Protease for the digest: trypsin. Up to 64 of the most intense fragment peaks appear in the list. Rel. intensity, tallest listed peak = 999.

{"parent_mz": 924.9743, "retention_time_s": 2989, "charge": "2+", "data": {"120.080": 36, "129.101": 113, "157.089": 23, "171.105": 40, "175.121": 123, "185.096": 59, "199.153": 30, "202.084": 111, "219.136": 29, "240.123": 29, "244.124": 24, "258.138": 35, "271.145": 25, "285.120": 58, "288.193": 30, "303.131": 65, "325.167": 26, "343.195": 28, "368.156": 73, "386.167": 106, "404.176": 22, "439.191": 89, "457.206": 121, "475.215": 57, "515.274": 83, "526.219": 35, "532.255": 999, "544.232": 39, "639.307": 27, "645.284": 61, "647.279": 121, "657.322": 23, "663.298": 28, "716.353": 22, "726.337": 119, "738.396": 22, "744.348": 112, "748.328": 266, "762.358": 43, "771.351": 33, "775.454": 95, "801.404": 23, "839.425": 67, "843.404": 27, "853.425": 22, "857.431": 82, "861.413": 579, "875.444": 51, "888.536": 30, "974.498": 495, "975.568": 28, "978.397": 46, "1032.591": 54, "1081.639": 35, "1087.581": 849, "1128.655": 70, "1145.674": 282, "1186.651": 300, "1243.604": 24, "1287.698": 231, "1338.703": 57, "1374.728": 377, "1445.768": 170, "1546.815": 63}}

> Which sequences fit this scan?
SNTTASTVLIITDPMER
Confidence: high

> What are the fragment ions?
175.121 (y1), 202.084 (b2), 285.120 (b3-H2O), 303.131 (b3), 386.167 (b4-H2O), 404.176 (b4), 457.206 (b5-H2O), 475.215 (b5), 532.255 (y4), 544.232 (b6-H2O), 645.284 (b7-H2O), 647.279 (y5), 663.298 (b7), 744.348 (b8-H2O), 748.328 (y6), 762.358 (b8), 843.404 (y7-H2O), 857.431 (b9-H2O), 861.413 (y7), 875.444 (b9), 974.498 (y8), 1087.581 (y9), 1186.651 (y10), 1287.698 (y11), 1374.728 (y12), 1445.768 (y13), 1546.815 (y14)

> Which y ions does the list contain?
y1, y4, y5, y6, y7, y8, y9, y10, y11, y12, y13 and y14.

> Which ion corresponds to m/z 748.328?
Ion y6 is the peak at m/z 748.328: the last 6 residues (TDPMER), charge 1+.